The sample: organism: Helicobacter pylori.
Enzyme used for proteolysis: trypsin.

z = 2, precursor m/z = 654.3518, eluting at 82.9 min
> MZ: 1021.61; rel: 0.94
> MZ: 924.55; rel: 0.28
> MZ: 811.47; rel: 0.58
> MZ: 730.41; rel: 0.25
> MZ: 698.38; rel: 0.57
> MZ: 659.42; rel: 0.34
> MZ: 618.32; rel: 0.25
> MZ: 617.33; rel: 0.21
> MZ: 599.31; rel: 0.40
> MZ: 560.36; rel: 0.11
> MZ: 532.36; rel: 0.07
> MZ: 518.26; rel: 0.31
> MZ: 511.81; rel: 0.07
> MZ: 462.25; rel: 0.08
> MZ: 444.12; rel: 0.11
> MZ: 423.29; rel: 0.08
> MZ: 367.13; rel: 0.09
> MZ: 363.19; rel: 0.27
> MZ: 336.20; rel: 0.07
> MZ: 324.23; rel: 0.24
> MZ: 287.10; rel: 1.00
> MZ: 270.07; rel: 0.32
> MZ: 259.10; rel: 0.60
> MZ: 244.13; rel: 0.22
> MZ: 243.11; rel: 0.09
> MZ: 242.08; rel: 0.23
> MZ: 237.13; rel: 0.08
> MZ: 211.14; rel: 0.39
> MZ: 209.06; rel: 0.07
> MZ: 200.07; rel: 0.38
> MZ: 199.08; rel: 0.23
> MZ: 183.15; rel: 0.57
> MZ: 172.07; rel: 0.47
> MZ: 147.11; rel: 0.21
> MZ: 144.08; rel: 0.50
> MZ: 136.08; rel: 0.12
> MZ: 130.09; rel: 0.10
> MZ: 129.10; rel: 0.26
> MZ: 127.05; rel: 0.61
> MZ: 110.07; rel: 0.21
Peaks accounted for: 110.07 -> imm H; 129.10 -> y1-H2O; 130.09 -> y1-NH3; 144.08 -> a1; 147.11 -> y1; 172.07 -> b1; 183.15 -> internal PI-CO; 211.14 -> internal PI; 237.13 -> internal VH; 259.10 -> a2; 270.07 -> b2-NH3; 287.10 -> b2; 324.23 -> internal PII; 336.20 -> internal VHV; 363.19 -> y3; 367.13 -> b3-NH3; 462.25 -> y4; 560.36 -> internal PIIVH; 599.31 -> y5; 659.42 -> internal PIIVHV; 698.38 -> y6; 811.47 -> y7; 924.55 -> y8; 1021.61 -> y9
ID: (cam)-NDPIIVHVSEK
Match confidence: 0.60
Not ruled out: ND(cam)PIIVHVSEK 0.20
Localization is not certain.
Precursor neutral mass: 1306.689 Da